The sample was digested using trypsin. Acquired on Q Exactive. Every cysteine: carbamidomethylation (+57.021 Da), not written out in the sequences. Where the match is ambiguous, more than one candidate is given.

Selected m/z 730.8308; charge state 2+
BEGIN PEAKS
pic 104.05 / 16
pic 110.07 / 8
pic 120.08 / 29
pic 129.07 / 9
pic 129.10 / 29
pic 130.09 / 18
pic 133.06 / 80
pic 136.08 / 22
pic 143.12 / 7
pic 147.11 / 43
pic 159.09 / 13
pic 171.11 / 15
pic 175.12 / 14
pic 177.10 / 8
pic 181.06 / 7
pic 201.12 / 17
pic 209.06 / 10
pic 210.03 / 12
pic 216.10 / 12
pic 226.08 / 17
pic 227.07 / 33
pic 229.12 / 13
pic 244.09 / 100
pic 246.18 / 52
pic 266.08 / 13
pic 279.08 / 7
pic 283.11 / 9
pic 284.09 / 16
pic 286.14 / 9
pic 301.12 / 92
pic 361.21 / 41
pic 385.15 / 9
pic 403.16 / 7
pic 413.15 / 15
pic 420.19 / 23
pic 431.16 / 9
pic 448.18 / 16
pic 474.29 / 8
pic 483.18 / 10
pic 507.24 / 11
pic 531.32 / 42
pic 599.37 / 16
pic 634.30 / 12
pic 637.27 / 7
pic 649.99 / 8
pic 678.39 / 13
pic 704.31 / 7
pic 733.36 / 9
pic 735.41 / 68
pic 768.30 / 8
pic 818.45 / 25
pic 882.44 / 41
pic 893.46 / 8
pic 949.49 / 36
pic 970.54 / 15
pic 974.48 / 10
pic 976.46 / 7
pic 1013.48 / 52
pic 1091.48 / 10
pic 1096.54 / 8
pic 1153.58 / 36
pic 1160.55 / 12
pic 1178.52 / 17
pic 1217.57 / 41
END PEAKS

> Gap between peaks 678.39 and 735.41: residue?
The gap is 57.02, which matches glycine (G), residue mass 57.02.

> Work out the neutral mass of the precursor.
1459.647 Da, calculated as (m/z − 1.00728) × 2.

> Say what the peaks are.
y1: 147.11
y2: 246.18
y3: 361.21
y4: 474.29
y5: 531.32
y6: 678.39
y7: 735.41
y8: 882.44
y9: 1013.48
y9^2: 507.24
y10: 1160.55
y11: 1217.57
b2: 244.09
b3: 301.12
b4: 448.18
y1-H2O: 129.10
y1-NH3: 130.09
y8-CH4SO: 818.45
y9-CH4SO: 949.49
y11-CH4SO: 1153.58
b2-H2O: 226.08
b2-NH3: 227.07
b3-H2O: 283.11
b3-NH3: 284.09
b4-NH3: 431.16
a2: 216.10
a4: 420.19
internal GI-CO: 143.12
internal GI: 171.11
internal ID-CO: 201.12
internal ID: 229.12
internal MM[Oxidation]: 279.08
internal GID: 286.14
internal GFMM[Oxidation]: 483.18
immonium M: 104.05
immonium F: 120.08

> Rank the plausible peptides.
1. DQGFMM[Oxidation]GFGIDVK | almost certain